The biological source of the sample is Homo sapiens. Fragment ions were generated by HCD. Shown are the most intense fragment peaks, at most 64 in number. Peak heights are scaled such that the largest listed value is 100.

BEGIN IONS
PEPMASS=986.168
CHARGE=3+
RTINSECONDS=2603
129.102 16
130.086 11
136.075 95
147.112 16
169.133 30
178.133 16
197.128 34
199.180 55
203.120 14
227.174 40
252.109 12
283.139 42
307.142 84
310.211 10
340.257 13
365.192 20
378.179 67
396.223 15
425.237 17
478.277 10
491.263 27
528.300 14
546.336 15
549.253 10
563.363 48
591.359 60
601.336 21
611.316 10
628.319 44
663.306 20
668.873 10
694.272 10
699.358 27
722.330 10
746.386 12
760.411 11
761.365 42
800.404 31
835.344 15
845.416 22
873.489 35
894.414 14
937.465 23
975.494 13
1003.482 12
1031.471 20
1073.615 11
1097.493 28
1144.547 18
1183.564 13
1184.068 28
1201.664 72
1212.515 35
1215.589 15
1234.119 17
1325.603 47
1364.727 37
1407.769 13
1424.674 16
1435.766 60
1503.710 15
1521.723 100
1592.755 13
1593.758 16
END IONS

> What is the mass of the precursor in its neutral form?
That works out to 2955.482 Da: (m/z − 1.00728) × 3.

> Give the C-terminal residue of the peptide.
Lysine (K)

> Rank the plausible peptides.
IILNHPGQISAGYAPVLDC[+57.0215]HTAHIAC[+57.0215]K [near certain, 99%]

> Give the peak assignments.
147.11 -> y1, 307.14 -> y2, 378.18 -> y3, 491.26 -> y4, 628.32 -> y5, 699.36 -> y6, 800.40 -> y7, 937.47 -> y8, 1097.49 -> y9, 549.25 -> y9++, 1212.52 -> y10, 1325.60 -> y11, 663.31 -> y11++, 1424.67 -> y12, 1521.72 -> y13, 761.37 -> y13++, 1592.76 -> y14, 1183.56 -> y22++, 227.17 -> b2, 340.26 -> b3, 591.36 -> b5, 873.49 -> b8, 1073.62 -> b10, 1201.66 -> b12, 601.34 -> b12++, 1364.73 -> b13, 1435.77 -> b14, 129.10 -> y1-H2O, 130.09 -> y1-NH3, 1503.71 -> y13-H2O, 528.30 -> b10-H2O++, 199.18 -> a2, 563.36 -> a5, 1407.77 -> a14, 169.13 -> PV-CO internal, 197.13 -> PV internal, 252.11 -> NH internal, 283.14 -> PGQ internal, 310.21 -> PVL internal, 365.19 -> LNH internal, 396.22 -> PGQI internal, 425.24 -> PVLD internal, 478.28 -> ILNH internal, 722.33 -> PVLDC[+57.0215]H internal, 136.08 -> imm Y, 1184.07 -> y22++ iso1, 1593.76 -> y14 iso1

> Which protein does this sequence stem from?
Elongation factor 1-alpha 1 (EEF1A1, P68104), residues 345 to 371.

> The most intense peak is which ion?
The m/z 1521.723 peak is y13, meaning the last 13 residues (PVLDCHTAHIACK), charge 1+.

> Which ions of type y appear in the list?
y1, y2, y3, y4, y5, y6, y7, y8, y9, y10, y11, y12, y13, y14 and y22.